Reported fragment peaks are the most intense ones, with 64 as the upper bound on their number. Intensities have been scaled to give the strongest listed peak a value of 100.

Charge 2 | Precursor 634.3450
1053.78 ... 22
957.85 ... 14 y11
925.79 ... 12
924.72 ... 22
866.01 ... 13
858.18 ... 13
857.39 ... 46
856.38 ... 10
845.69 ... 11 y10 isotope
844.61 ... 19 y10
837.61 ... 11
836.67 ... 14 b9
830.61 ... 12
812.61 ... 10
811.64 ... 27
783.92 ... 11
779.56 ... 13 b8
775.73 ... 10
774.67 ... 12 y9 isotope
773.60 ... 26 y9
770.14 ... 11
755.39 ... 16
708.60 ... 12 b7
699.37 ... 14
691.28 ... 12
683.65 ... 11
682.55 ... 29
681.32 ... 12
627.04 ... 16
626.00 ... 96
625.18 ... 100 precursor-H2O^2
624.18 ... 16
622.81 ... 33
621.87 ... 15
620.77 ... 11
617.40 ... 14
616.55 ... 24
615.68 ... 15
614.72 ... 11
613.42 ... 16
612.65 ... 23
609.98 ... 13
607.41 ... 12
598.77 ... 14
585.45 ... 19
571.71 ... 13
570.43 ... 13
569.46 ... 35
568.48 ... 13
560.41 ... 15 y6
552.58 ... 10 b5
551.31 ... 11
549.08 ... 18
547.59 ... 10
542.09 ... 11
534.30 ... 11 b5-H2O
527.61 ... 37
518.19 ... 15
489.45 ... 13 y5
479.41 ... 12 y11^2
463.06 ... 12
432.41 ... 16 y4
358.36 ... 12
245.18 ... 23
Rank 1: YFIAGGVAGAVSR (99%)
Chemical formula: C58H90N16O16; Monoisotopic mass: 1266.6721 Da; Precursor mass error: +2.7 ppm; Intensity explained: 25%; Bonds covered: 7 of 12; Neutral mass: 1266.675 Da; Order taken from the database: Y1-F2, G6-V7, A10-R13

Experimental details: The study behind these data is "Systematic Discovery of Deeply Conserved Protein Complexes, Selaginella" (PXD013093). Sample from Selaginella moellendorffii. The sample: run type: fraction series; material: green tissue; extract: native protein extract, size exclusion chromatography; fraction: SEC fraction 04. Digestion: trypsin. The instrument in this experiment was Orbitrap Fusion Lumos. MS2 resolution: low (0.5 m/z tolerance).